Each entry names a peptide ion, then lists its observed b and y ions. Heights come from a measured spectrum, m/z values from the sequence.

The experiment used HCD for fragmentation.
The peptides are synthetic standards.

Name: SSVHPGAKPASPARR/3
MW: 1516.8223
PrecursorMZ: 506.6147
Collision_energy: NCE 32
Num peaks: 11
175.071 2 b2
175.119 5 y1
377.720 5 y7²⁺
411.199 13 b4
441.767 1 y8²⁺
499.310 2 y4
505.796 8 y10²⁺
554.323 100 y11²⁺
622.852 9 y12²⁺
672.386 2 y13²⁺
754.432 4 y7

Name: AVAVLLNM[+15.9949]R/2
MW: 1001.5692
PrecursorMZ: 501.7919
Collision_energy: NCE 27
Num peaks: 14
171.113 61 b2
175.119 28 y1
242.150 64 b3
322.154 2 y2
331.686 13 y5²⁺
341.218 25 b4
381.221 7 y6²⁺
416.739 4 y7²⁺
436.197 28 y3
454.302 8 b5
549.281 68 y4
662.365 100 y5
761.434 35 y6
832.471 88 y7

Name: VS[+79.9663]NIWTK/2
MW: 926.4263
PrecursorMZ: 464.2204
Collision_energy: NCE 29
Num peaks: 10
147.113 28 y1
248.160 67 y2
267.074 9 b2
274.166 2 y4²⁺
381.117 2 b3
434.240 100 y3
494.201 10 b4
547.324 21 y4
661.367 28 y5
828.365 31 y6